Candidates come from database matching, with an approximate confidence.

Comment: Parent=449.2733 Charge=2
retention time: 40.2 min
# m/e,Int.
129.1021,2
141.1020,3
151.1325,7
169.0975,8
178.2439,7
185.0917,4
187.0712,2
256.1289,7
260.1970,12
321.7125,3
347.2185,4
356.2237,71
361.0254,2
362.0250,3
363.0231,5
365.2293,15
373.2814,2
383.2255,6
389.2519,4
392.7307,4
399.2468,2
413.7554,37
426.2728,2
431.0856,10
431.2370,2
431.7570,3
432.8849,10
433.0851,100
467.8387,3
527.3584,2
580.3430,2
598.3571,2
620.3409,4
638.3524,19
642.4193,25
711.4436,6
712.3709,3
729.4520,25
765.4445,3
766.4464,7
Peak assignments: 260.20 y(2); 373.28 y(3); 642.42 y(6); 321.71 y(6)++; 729.45 y(7); 365.23 y(7)++; 413.76 y(8)++; 169.10 b(2); 256.13 b(3); 638.35 b(7); 766.45 b(8); 527.36 y(5)-H2O; 711.44 y(7)-H2O; 356.22 y(7)-H2O++; 620.34 b(7)-H2O; 141.10 a(2); 185.09 internal PS
Possible peptides:
1. APSPTALKL | 99%
Theoretical neutral mass: 896.5331 Da
Matched intensity: 57%
Cleavages seen: 6 of 8
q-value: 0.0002
From protein: Enhancer of polycomb homolog 2 (EPC2, Q52LR7)
Order not shown by the fragments: P4-A6

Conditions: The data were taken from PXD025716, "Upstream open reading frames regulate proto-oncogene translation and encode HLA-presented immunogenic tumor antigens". Organism of origin: Homo sapiens. Sample conditions: material: CD34-enriched hematopoietic progenitor cells from mobilized blood; clinical group: benign (no hematological malignancy); extract: HLA class I peptides (W6/32 immunoaffinity); method: nano-LC-MS/MS, Orbitrap Fusion Lumos, CID, positive. Enzyme field: none; sample not digested. The data were collected using CID fragmentation.